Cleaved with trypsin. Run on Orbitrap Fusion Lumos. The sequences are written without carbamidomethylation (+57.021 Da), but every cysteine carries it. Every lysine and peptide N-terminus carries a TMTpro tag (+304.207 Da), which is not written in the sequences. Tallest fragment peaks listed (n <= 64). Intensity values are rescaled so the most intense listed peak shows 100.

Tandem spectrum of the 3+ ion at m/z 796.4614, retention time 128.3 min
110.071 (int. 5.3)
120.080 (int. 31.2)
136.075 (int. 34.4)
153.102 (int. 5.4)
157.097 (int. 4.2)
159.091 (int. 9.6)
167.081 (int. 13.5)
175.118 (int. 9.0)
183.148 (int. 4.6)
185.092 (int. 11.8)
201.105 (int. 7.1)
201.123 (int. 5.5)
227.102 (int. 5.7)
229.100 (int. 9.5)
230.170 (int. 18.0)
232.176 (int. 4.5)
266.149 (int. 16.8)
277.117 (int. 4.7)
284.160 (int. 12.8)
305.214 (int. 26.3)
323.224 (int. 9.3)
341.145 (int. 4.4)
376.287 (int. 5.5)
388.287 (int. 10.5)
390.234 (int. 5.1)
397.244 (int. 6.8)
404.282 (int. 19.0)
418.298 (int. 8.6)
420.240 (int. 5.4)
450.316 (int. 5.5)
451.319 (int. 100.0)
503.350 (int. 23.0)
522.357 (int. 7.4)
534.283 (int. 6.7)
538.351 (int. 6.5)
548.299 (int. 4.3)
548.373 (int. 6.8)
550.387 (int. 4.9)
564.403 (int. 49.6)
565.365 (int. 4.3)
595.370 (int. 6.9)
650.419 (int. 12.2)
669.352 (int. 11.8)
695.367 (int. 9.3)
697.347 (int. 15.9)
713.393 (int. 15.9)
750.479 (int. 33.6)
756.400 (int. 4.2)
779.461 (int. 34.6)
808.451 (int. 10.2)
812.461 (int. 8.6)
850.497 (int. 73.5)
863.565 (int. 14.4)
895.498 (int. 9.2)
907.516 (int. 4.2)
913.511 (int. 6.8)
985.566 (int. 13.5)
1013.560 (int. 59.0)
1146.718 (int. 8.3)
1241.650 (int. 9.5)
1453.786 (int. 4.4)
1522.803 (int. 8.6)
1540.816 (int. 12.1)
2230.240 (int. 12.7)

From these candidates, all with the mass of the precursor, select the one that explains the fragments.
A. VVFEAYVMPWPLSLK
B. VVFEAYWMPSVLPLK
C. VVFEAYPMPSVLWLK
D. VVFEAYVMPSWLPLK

Choose C, VVFEAYPMPSVLWLK.

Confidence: near certain
Ion assignments:
mz,ion
120.080,Imm-F
136.075,Imm-Y
157.097,internal PS-CO
159.091,Imm-W
167.081,internal PS-H2O
185.092,internal PS
201.105,internal PM-CO
229.100,internal PM
266.149,internal PSV-H2O
277.117,internal FE
284.160,internal PSV
305.214,intact tag
376.287,a1
397.244,internal PSVL
404.282,b1
451.319,y1
503.350,b2
564.403,y2
650.419,b3
750.479,y3
779.461,b4
850.497,b5
863.565,y4
985.566,a6
1013.560,b6
1146.718,y7
1241.650,b8